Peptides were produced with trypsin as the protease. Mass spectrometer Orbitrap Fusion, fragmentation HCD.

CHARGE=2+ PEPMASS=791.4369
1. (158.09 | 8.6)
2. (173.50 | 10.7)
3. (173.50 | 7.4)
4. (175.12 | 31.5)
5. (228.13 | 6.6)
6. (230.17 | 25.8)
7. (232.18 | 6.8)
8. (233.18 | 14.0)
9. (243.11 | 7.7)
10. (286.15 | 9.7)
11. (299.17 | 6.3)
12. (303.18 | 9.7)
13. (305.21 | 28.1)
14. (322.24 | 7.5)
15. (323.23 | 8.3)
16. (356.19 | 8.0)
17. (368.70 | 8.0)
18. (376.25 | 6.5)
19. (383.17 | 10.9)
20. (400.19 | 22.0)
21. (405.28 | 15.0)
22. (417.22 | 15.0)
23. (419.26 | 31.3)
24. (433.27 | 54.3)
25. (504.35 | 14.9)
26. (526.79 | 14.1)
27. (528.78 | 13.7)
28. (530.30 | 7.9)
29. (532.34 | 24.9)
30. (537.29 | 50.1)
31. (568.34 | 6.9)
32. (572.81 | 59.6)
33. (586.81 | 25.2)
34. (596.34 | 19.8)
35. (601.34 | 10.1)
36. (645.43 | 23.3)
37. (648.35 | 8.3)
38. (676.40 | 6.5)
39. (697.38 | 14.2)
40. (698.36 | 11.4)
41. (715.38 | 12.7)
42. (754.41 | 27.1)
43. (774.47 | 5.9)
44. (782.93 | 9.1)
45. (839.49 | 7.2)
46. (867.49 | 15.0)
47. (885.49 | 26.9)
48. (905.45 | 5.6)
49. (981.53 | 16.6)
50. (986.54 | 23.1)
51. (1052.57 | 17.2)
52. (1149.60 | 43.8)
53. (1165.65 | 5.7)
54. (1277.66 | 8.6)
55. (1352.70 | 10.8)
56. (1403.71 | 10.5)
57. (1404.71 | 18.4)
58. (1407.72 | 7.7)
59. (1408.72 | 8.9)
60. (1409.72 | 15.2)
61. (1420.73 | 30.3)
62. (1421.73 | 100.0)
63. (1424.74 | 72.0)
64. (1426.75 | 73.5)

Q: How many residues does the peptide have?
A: The peptide is 11 residues long.

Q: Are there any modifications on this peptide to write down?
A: Yes. Modification(s): a TMTpro tag on the N-terminus.

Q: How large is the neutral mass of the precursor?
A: First m/z − 1.00728, then × 2: 1580.859 Da.

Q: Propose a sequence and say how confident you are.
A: [TMTpro]-QYTGINAINQR - 0.99

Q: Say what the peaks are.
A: b1+ = 433.27 | y10+ = 1149.60 | y1+ = 175.12 | cleaved tag = 305.21 | b4+ = 754.41 | y8+ = 885.49 | y9+ = 986.54 | y3-NH3+ = 400.19 | b2+ = 596.34 | b7+ = 1052.57 | b6+ = 981.53 | a1+ = 405.28 | y3+ = 417.22 | b5+ = 867.49 | b3+ = 697.38 | y6+ = 715.38 | y6-NH3+ = 698.36 | y5+ = 601.34 | y2-NH3+ = 286.15 | y2+ = 303.18 | precursor-NH3++ = 782.93 | y1-NH3+ = 158.09 | internal INQ = 356.19 | y4+ = 530.30 | a5+ = 839.49 | a2+ = 568.34 | internal INA = 299.17 | b8+ = 1165.65

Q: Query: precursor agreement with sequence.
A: m/z calculated: 791.4370. Resulting error: -0.2 ppm.

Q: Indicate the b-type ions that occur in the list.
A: b1, b2, b3, b4, b5, b6, b7 and b8.

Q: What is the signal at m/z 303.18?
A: The peak at m/z 303.18 is the ion y2+, which here means the last 2 residues (QR), charge 1+.

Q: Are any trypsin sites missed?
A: None were missed.